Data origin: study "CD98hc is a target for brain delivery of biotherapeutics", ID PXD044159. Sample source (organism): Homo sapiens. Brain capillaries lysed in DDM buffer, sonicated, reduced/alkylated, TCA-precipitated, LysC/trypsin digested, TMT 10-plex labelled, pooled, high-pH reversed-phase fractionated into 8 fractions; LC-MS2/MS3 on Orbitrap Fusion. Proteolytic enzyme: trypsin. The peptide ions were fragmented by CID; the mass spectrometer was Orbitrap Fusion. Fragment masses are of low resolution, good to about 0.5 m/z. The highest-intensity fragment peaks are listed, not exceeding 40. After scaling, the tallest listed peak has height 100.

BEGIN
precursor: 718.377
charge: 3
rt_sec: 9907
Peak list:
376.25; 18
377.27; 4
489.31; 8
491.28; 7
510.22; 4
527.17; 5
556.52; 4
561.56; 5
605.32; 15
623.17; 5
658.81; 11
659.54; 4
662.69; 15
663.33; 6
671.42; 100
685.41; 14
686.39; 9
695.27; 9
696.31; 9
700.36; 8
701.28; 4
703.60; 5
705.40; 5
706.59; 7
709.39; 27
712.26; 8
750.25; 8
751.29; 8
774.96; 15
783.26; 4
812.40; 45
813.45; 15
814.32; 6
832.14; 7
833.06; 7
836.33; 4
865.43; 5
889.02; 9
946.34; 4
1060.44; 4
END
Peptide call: VADQLWVPDTYFLNDK[TMT6plex]
Confidence: fairly high, 90%
Chemical formula: C98[13C]4H150N21[15N]O29
Calculated monoisotopic mass: 2152.1044 Da
Matched intensity: 68%
Bond coverage: 6 of 15
Stretches of unproven order: V1-L5, W6-V7, P8-Y11, F12-L13
Identified fragments: 376.25 -> y1+, 491.28 -> y2+, 605.32 -> y3+, 865.43 -> y5+, 671.42 -> y9++, 527.17 -> b5+, 812.40 -> b7+, 774.96 -> b13++, 832.14 -> b14++, 700.36 -> y4-H2O+, 510.22 -> b5-NH3+, 695.27 -> b6-H2O+, 696.31 -> b6-NH3+, 709.39 -> b12-H2O++, 685.41 -> a6+, 377.27 -> y1+ isotope, 701.28 -> y4-H2O+ isotope, 813.45 -> b7+ isotope